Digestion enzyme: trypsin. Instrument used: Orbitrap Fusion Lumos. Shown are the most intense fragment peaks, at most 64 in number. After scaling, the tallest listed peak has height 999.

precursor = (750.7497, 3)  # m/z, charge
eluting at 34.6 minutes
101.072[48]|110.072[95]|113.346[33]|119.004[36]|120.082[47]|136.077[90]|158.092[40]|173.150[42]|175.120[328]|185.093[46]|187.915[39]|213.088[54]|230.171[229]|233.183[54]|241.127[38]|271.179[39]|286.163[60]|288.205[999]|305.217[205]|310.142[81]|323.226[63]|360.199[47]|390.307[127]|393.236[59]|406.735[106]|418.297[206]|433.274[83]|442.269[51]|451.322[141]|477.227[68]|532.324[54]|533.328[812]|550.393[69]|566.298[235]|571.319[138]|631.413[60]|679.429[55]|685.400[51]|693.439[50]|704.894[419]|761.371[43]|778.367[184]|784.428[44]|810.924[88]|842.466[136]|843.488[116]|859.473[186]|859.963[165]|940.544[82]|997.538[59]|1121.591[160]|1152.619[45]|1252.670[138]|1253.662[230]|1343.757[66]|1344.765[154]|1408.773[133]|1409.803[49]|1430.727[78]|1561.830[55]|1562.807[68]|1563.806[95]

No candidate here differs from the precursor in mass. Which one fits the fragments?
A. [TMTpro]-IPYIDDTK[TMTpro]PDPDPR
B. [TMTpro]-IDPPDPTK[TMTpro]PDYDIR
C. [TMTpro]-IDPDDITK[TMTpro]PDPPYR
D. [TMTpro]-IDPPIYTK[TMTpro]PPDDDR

[TMTpro]-IDPPDPTK[TMTpro]PDYDIR, choice B.

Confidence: confident
Identified fragments:
175.120,y(1)
288.205,y(2)
566.298,y(4)
778.367,y(6)
1408.773,y(9)
704.894,y(9)(2+)
810.924,y(11)(2+)
859.473,y(12)(2+)
418.297,b(1)
533.328,b(2)
842.466,b(5)
158.092,y(1)-17
271.179,y(2)-17
390.307,a(1)
185.093,int DP-28
213.088,int DP
310.142,int DPP
631.413,int PTK[TMTpro]
843.488,int PDPTK[TMTpro]
940.544,int PPDPTK[TMTpro]
136.077,Y immonium
305.217,tag ion